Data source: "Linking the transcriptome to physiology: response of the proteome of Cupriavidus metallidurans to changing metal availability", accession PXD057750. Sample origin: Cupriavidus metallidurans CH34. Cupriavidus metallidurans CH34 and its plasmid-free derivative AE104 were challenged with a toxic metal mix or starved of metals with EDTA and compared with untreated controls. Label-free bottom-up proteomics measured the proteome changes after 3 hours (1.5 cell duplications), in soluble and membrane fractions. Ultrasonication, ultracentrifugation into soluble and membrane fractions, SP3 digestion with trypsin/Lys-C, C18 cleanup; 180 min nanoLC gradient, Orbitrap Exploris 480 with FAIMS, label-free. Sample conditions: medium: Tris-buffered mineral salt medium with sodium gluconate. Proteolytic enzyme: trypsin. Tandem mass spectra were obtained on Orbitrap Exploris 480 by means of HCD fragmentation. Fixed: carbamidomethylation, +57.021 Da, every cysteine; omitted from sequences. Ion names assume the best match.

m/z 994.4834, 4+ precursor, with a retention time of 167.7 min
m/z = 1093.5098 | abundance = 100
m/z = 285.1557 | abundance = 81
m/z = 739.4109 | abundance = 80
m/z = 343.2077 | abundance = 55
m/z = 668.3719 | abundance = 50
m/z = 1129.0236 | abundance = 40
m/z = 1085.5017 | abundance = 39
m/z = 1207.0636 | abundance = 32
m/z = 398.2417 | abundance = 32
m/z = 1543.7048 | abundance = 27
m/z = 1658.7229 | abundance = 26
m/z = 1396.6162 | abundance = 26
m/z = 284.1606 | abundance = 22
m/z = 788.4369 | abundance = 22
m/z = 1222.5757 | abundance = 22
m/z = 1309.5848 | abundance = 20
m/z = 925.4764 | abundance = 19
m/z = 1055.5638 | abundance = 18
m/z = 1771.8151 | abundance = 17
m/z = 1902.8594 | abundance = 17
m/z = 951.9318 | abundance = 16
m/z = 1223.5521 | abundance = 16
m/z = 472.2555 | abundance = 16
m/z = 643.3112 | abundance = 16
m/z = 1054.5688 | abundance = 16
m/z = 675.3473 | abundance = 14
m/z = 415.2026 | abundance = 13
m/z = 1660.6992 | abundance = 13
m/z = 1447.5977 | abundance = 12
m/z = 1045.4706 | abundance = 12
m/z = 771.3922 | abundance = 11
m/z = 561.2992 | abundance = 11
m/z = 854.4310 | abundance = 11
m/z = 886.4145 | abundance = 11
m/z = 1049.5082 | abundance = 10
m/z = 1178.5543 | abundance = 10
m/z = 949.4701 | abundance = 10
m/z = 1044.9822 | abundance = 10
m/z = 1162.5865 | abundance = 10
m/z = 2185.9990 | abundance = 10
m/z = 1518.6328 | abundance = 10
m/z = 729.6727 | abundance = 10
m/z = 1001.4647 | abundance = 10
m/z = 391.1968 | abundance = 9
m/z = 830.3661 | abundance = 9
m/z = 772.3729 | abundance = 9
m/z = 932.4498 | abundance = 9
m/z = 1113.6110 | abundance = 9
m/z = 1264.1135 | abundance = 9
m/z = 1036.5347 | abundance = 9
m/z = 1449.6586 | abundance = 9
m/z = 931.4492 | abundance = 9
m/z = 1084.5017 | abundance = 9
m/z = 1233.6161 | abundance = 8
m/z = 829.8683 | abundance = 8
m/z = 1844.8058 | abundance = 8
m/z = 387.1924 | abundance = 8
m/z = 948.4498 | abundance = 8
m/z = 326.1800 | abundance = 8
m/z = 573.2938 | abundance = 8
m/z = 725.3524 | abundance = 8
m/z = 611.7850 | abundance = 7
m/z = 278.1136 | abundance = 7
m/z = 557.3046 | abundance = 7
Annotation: y3 +PAR (343.2077), y4 +E (472.2555), y6 +PV (668.3719), y7 +A (739.4109), y8 +D (854.4310), y9 +A (925.4764), y10 +C (1085.5017), y11 +H (1222.5757), y11++ (611.7850), y12 +S (1309.5848), y13 +S (1396.6162), y14 +F (1543.7048), y15 +D (1658.7229), y15++ (829.8683), y16 +L (1771.8151), y16++ (886.4145), y17 +M (1902.8594), y17++ (951.9318), y18++ +V (1001.4647), y19++ +S (1044.9822), y20 +P (2185.9990), y20++ (1093.5098), y21++ +A (1129.0236), y22++ +V (1178.5543), y23++ +G (1207.0636), b3 +NVA (285.1557), b4 +L (398.2417), b5 +Y (561.2992), b6 +N (675.3473), b7 +I (788.4369), b8 +C (948.4498), b9 +T (1049.5082), b10 +L (1162.5865), b11 +A (1233.6161), y3-NH3 (326.1800), y20-H2O++ (1084.5017), b7-NH3 (771.3922), b8-NH3 (931.4492), internal-YN (278.1136), internal-PSV (284.1606), internal-LYN (391.1968), internal-PSVM (415.2026), internal-PSVMLD (643.3112), y15++ isotope (830.3661), b8-NH3 isotope (932.4498)
Interpretation: NVALYNICTLADTLGVAPSVMLDFSSHCADAPVEPAR
Confidence: 0.99
Other contenders: nothing close
PTMs: only the fixed ones
Chemical formula: C172H272N46O56S3
Monoisotopic mass: 3973.9012 Da
Precursor error: +0.8 ppm
Matched intensity: 83%
Bonds covered: 29 of 36
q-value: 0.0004
Order not fixed by the main ion series: N1-A3, D12-L14, P32-V33, P35-R37